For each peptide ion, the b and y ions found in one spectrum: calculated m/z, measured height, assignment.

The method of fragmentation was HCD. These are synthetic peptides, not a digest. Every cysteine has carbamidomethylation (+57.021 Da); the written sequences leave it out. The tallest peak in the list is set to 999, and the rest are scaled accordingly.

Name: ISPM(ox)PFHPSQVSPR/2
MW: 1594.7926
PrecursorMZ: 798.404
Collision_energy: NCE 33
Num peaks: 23
175.119 40 y1
201.123 30 b2
272.172 80 y2
298.176 20 b3
359.204 60 y3
385.711 10 y7^2+
454.241 140 y8^2+
458.272 30 y4
527.775 10 y9^2+
576.301 509 y10^2+
586.331 20 y5
649.819 90 y11^2+
673.363 40 y6
689.333 30 b6
698.346 809 y12^2+
741.862 160 y13^2+
770.416 999 y7
826.392 40 b7
907.474 250 y8
1054.543 80 y9
1151.596 729 y10
1298.631 10 y11
1395.684 20 y12

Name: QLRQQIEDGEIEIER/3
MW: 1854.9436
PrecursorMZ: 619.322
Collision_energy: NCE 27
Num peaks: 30
175.119 132 y1
242.150 19 b2
263.658 19 b4^2+
304.162 151 y2
327.688 434 b5^2+
330.190 151 y5^2+
384.230 226 b6^2+
398.251 38 b3
417.246 377 y3
448.751 170 b7^2+
506.265 151 b8^2+
526.310 151 b4
534.775 132 b9^2+
546.288 999 y4
599.297 283 b10^2+
654.368 603 b5
655.839 38 b11^2+
659.372 923 y5
767.452 264 b6
788.415 207 y6
807.908 207 y13^2+
845.436 659 y7
864.450 75 y14^2+
896.495 170 b7
960.463 980 y8
1011.522 75 b8
1068.543 75 b9
1089.506 754 y9
1197.586 207 b10
1202.590 57 y10

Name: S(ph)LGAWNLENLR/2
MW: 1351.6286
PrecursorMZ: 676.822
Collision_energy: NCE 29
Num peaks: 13
175.119 160 y1
281.090 230 b2
288.203 90 y2
338.111 340 b3
402.246 160 y3
409.148 110 b4
472.751 150 y7^2+
531.289 420 y4
644.373 320 y5
758.416 899 y6
944.495 999 y7
1015.532 749 y8
1072.553 420 y9

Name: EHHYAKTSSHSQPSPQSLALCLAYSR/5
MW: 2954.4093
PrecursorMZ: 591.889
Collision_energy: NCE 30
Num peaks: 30
175.119 130 y1
262.151 100 y2
267.109 150 b2
305.171 20 y5^2+
385.187 90 y6^2+
404.168 50 b3
425.214 430 y3
441.729 60 y7^2+
465.213 50 b12^3+
496.251 849 y4
521.241 80 b9^2+
526.575 240 b14^3+
558.925 120 b15^3+
589.771 20 b10^2+
601.612 190 b16^3+
609.336 759 y5
630.622 420 b17^3+
633.286 20 b11^2+
668.317 50 b18^3+
691.996 80 b19^3+
697.316 210 b12^2+
769.366 999 y6
789.358 500 b14^2+
837.885 20 b15^2+
882.450 390 y7
901.914 150 b16^2+
945.430 200 b17^2+
953.487 290 y8
1001.972 20 b18^2+
1037.490 110 b19^2+

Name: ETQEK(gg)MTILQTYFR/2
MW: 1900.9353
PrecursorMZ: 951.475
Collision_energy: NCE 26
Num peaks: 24
175.119 100 y1
322.187 120 y2
359.156 40 b3
485.251 170 y3
488.199 90 b4
586.298 310 y4
707.879 80 y10^2+
714.357 490 y5
730.337 170 b5
772.401 80 y11^2+
827.441 999 y6
836.430 200 y12^2+
861.377 150 b6
886.954 90 y13^2+
940.525 290 y7
962.425 70 b7
1041.573 709 y8
1075.509 190 b8
1172.613 769 y9
1188.593 120 b9
1316.651 70 b10
1414.751 220 y10
1417.699 30 b11
1543.794 140 y11

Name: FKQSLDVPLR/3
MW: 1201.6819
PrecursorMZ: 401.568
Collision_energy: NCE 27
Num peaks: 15
175.119 140 y1
193.132 240 y3^2+
242.666 10 y4^2+
276.171 40 b2
288.203 100 y2
360.190 90 b6^2+
385.256 999 y3
404.229 40 b3
484.324 160 y4
491.261 60 b4
528.314 20 y9^2+
599.351 230 y5
604.345 20 b5
719.372 250 b6
818.441 10 b7

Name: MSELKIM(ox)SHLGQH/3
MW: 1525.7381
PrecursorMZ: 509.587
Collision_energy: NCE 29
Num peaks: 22
156.077 969 y1
219.080 170 b2
284.135 20 y2
296.154 20 y5^2+
341.157 160 y3
348.122 100 b3
413.187 40 y7^2+
454.241 160 y4
461.206 20 b4
469.729 110 y8^2+
533.777 280 y9^2+
537.260 50 b9^2+
590.319 350 y10^2+
591.300 70 y5
622.312 20 b11^2+
654.840 300 y11^2+
678.332 110 y6
686.342 90 b12^2+
698.356 999 y12^2+
825.367 70 y7
938.451 110 y8
1066.546 20 y9